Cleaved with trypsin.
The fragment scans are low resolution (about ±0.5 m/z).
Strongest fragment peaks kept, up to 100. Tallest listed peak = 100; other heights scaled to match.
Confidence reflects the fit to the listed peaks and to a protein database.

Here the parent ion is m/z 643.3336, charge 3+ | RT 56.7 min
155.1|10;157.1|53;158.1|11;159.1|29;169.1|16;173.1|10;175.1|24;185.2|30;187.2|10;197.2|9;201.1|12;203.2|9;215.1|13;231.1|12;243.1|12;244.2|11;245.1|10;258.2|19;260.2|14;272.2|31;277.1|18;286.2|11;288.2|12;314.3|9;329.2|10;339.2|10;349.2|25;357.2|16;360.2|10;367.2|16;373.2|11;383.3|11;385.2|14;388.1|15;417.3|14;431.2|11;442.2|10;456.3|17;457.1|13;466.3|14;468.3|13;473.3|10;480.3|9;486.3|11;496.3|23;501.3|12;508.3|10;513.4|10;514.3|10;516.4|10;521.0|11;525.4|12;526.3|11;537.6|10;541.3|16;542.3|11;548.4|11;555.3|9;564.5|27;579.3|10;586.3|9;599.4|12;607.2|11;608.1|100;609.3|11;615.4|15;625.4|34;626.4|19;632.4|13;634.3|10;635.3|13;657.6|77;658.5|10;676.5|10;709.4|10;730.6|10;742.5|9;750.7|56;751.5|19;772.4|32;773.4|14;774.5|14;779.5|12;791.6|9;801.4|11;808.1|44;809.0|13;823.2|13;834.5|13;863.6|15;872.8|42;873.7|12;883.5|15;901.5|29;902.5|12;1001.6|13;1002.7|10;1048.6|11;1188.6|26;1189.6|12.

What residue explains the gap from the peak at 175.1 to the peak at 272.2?
The peaks are 97.1 apart, matching proline (P) with residue mass 97.1.

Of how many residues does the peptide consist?
Peptide length = 17 residues.

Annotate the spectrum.
175.1 [y1], 272.2 [y2], 525.4 [y4], 709.4 [y6], 456.3 [y8^2+], 521.0 [y9^2+], 564.5 [y10^2+], 608.1 [y11^2+], 657.6 [y12^2+], 750.7 [y13^2+], 808.1 [y14^2+], 872.8 [y15^2+], 185.2 [b2], 314.3 [b3], 615.4 [b5], 801.4 [b7], 286.2 [a3], 157.1 [a2 or y1-18], 159.1 [immonium W]

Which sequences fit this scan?
ALEDWVSSETTALPRPR
Confidence: very high, 99%